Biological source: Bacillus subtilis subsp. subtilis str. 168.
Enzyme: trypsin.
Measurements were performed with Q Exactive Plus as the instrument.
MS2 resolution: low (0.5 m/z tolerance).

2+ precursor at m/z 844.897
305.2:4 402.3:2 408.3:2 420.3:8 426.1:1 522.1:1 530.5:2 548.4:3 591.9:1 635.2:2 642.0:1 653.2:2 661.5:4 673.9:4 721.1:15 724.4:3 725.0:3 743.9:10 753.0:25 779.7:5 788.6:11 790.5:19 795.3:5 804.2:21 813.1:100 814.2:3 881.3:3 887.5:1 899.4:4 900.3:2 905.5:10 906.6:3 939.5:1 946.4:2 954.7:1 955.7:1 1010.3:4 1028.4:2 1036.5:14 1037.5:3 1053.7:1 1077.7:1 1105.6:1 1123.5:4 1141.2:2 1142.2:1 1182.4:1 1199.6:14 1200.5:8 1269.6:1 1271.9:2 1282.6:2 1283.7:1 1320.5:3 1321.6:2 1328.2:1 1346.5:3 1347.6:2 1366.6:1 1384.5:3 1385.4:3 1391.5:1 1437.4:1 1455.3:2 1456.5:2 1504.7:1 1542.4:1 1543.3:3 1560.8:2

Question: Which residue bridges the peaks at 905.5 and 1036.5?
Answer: Spacing 131.0 -> methionine (M), residue mass 131.0.

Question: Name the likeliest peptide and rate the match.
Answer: IAGTM[Oxidation]YMDEIKDASK (prob. 99%)

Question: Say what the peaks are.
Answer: {"305.2": "y3", "420.3": "y4", "548.4": "y5", "661.5": "y6", "790.5": "y7", "905.5": "y8", "1036.5": "y9", "1199.6": "y10", "1346.5": "y11", "673.9": "y11++", "724.4": "y12++", "753.0": "y13++", "788.6": "y14++", "899.4": "b8", "1269.6": "b11", "743.9": "y13-H2O++", "635.2": "b6-H2O", "881.3": "b8-H2O", "1010.3": "b9-H2O", "1123.5": "b10-H2O", "900.3": "b8 isotope", "906.6": "y8 isotope", "1037.5": "y9 isotope", "1200.5": "y10 isotope", "1347.6": "y11 isotope"}

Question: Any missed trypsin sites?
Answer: 1 left uncut: after K11.

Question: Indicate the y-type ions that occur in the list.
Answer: y3, y4, y5, y6, y7, y8, y9, y10, y11, y12, y13 and y14.

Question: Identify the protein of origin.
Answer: Methyl-accepting chemotaxis protein McpB (mcpB, P39215), residues 264 to 278.

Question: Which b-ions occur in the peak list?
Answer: b8 and b11.